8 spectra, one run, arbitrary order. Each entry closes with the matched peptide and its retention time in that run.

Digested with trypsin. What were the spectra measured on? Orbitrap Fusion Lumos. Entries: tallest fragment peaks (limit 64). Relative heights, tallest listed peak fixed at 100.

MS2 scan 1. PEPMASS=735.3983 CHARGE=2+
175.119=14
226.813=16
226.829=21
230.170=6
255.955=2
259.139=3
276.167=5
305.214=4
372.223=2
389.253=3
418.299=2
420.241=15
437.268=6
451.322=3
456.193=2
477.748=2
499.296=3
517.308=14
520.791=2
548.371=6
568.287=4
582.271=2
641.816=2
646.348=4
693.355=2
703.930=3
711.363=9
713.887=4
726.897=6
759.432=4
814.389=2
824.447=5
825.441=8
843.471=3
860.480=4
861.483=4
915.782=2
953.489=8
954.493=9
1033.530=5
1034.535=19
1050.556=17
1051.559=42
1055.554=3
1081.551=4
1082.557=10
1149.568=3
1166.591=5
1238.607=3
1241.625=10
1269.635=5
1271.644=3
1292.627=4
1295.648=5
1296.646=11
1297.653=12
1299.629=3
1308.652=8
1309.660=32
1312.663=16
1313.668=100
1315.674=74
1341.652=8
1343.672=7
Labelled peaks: 175.119: y1 | 276.167: y2 | 389.253: y3 | 517.308: y4 | 646.348: y5 | 759.432: y6 | 860.480: y7 | 1050.556: y8 | 420.241: b1 | 711.363: b3 | 824.447: b4 | 953.489: b5 | 1081.551: b6 | 259.139: y2-NH3 | 372.223: y3-NH3 | 499.296: y4-H2O | 1033.530: y8-NH3 | 693.355: b3-H2O | 305.214: tag ion | 861.483: y7 M+1 | 954.493: b5 M+1
Rank 1: [TMTpro]-DW[Trp->Kynurenin]TIEQITR
Reliability: very likely
tR = 66.9 min

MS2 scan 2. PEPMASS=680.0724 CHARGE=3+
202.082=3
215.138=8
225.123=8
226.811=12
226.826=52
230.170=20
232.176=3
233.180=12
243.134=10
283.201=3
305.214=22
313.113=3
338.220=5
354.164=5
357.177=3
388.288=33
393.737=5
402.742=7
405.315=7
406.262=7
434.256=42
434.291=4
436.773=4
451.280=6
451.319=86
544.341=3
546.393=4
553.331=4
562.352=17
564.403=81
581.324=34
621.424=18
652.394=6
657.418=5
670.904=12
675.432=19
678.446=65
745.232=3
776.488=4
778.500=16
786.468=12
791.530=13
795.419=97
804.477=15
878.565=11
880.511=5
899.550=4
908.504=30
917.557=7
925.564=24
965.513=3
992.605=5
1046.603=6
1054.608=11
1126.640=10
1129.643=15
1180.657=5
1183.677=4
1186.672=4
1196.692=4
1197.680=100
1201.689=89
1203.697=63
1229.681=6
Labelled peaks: 451.319: y1 | 564.403: y2 | 621.424: y3 | 678.446: y4 | 791.530: y5 | 878.565: y6 | 992.605: y7 | 243.134: b2 | 804.477: b4 | 402.742: b4^2 | 917.557: b5 | 1046.603: b6 | 434.291: y1-NH3 | 546.393: y2-H2O | 225.123: b2-H2O | 354.164: b3-H2O | 786.468: b4-H2O | 393.737: b4-H2O^2 | 899.550: b5-H2O | 215.138: a2 | 776.488: a4 | 357.177: int. LEN | 675.432: int. LEK[TMTpro] | 305.214: tag ion
Rank 1: ELEK[TMTpro]LENSLGGIK[TMTpro]
Reliability: very likely
tR = 67.3 min

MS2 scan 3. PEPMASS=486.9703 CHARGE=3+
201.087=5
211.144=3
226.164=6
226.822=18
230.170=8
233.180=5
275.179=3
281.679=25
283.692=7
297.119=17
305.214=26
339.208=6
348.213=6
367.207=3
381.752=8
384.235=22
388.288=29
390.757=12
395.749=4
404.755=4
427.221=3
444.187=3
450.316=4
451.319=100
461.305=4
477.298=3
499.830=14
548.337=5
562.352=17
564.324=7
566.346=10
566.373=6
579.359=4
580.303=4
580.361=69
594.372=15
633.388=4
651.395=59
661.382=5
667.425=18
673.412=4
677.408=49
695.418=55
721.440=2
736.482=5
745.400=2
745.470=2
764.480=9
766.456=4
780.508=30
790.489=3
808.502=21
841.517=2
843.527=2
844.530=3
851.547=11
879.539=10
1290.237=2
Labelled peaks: 451.319: y1 | 226.164: y1^2 | 580.361: y2 | 651.395: y3 | 764.480: y4 | 673.412: y9^2 | 384.235: b3 | 594.372: b5 | 695.418: b6 | 348.213: b6^2 | 808.502: b7 | 404.755: b7^2 | 879.539: b8 | 562.352: y2-H2O | 281.679: y2-H2O^2 | 633.388: y3-H2O | 367.207: b3-NH3 | 677.408: b6-H2O | 339.208: b6-H2O^2 | 790.489: b7-H2O | 395.749: b7-H2O^2 | 566.373: a5 | 667.425: a6 | 780.508: a7 | 851.547: a8 | 201.087: int. AE | 211.144: int. PL | 305.214: tag ion
Rank 1: LNRPLTLAEK[TMTpro]
Reliability: near certain
tR = 49.1 min

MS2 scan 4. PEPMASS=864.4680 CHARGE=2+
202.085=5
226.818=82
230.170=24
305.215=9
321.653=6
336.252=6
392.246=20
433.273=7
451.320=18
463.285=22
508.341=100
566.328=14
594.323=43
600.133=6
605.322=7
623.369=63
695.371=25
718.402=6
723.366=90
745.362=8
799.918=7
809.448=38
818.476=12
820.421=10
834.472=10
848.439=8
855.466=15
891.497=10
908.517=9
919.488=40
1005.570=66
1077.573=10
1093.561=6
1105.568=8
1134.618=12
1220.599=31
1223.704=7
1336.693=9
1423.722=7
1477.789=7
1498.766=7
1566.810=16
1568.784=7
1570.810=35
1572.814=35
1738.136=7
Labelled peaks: 451.320: y1 | 508.341: y2 | 623.369: y3 | 809.448: y4 | 908.517: y5 | 1005.570: y6 | 1134.618: y7 | 1336.693: y9 | 392.246: b1 | 463.285: b2 | 594.323: b3 | 723.366: b4 | 820.421: b5 | 919.488: b6 | 1105.568: b7 | 1220.599: b8 | 891.497: y5-NH3 | 566.328: a3 | 695.371: a4 | 1077.573: a7 | 855.466: p-H2O^2 | 305.215: tag ion
Rank 1: [TMTpro]-SAMEPVWN[Deamidated]GK[TMTpro]
Reliability: near certain
tR = 66.8 min

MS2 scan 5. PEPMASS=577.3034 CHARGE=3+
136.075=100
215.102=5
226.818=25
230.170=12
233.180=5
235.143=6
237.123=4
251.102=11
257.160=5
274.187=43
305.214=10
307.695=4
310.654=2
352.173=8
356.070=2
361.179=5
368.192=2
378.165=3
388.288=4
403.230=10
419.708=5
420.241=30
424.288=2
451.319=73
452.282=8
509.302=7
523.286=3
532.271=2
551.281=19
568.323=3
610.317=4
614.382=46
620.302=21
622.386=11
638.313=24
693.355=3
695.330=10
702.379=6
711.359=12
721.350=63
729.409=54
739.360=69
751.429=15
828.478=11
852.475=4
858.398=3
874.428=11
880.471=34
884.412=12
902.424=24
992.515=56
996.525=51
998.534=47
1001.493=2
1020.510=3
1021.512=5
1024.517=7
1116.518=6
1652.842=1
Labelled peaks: 451.319: y1 | 614.382: y2 | 307.695: y2^2 | 729.409: y3 | 828.478: y4 | 420.241: b1 | 551.281: b2 | 638.313: b3 | 739.360: b4 | 902.424: b5 | 1001.493: b6 | 1116.518: b7 | 620.302: b3-H2O | 721.350: b4-H2O | 884.412: b5-H2O | 523.286: a2 | 610.317: a3 | 874.428: a5 | 215.102: int. VD | 378.165: int. YVD | 136.075: immonium Y | 305.214: tag ion
Rank 1: [TMTpro]-N[Deamidated]MSTYVDYK[TMTpro]
Reliability: near certain
tR = 62.7 min

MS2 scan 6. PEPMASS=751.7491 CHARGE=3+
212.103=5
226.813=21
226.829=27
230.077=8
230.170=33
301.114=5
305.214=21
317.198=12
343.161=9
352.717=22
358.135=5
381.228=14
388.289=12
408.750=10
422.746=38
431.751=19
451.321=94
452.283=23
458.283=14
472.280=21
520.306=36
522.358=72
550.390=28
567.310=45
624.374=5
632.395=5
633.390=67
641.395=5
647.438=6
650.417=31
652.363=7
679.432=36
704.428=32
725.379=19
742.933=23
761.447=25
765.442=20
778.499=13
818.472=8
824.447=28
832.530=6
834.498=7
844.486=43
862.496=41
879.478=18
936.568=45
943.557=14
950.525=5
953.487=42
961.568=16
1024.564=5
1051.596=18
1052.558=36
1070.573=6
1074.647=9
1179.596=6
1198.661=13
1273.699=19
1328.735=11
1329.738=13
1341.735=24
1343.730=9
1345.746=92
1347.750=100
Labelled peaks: 451.321: y1 | 522.358: y2 | 650.417: y3 | 765.442: y4 | 950.525: y6 | 1179.596: y8 | 520.306: b3 | 633.390: b4 | 704.428: b5 | 761.447: b6 | 862.496: b7 | 961.568: b8 | 1074.647: b9 | 317.198: y3-NH3^2 | 844.486: b7-H2O | 943.557: b8-H2O | 834.498: a7 | 301.114: int. NDA | 343.161: int. LND | 358.135: int. NN[Deamidated]Q | 305.214: tag ion
Rank 1: [TMTpro]-SGALAGTVLNDANN[Deamidated]QAK[TMTpro]
Reliability: very likely
tR = 62.5 min

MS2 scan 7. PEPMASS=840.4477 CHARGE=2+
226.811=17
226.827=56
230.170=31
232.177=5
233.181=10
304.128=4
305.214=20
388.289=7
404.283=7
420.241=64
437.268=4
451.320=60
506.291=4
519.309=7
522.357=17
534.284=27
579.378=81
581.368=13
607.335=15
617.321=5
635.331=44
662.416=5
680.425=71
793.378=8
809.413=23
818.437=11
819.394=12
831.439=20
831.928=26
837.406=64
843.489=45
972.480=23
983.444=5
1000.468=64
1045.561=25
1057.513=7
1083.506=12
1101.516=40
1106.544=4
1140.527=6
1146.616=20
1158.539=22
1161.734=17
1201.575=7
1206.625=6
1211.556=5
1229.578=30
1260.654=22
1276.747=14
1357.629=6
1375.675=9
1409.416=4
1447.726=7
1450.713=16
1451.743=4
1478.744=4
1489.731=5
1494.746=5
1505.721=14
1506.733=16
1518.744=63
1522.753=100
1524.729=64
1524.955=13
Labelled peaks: 451.320: y1 | 522.357: y2 | 579.378: y3 | 680.425: y4 | 843.489: y5 | 1045.561: y6 | 1146.616: y7 | 1260.654: y8 | 420.241: b1 | 534.284: b2 | 635.331: b3 | 837.406: b4 | 1000.468: b5 | 1101.516: b6 | 1158.539: b7 | 1229.578: b8 | 662.416: y4-H2O | 617.321: b3-H2O | 819.394: b4-H2O | 983.444: b5-NH3 | 1083.506: b6-H2O | 1140.527: b7-H2O | 1211.556: b8-H2O | 506.291: a2 | 607.335: a3 | 809.413: a4 | 972.480: a5 | 1201.575: a8 | 831.439: p-H2O^2 | 831.928: p-NH3^2 | 304.128: int. TW[Oxidation] | 305.214: tag ion
Rank 1: [TMTpro]-DNTW[Oxidation]YTGAK[TMTpro]
Reliability: very likely
tR = 51.9 min

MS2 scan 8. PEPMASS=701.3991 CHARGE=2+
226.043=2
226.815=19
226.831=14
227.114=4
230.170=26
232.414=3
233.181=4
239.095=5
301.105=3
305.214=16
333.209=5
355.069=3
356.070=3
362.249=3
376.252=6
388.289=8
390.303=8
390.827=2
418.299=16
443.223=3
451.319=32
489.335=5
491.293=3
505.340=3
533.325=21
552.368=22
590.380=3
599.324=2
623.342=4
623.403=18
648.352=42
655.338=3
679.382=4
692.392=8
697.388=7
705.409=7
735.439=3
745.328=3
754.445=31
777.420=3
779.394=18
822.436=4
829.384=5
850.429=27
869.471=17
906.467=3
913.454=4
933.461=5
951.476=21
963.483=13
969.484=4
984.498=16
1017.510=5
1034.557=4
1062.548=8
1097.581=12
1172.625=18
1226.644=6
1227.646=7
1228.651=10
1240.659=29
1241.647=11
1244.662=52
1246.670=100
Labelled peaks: 451.319: y1 | 552.368: y2 | 623.403: y3 | 754.445: y4 | 869.471: y5 | 984.498: y6 | 418.299: b1 | 533.325: b2 | 648.352: b3 | 779.394: b4 | 850.429: b5 | 951.476: b6 | 933.461: b6-H2O | 390.303: a1 | 822.436: a5 | 692.392: p-H2O^2 | 305.214: tag ion
Rank 1: [TMTpro]-LDN[Deamidated]MATK[TMTpro]
Reliability: near certain
tR = 56.9 min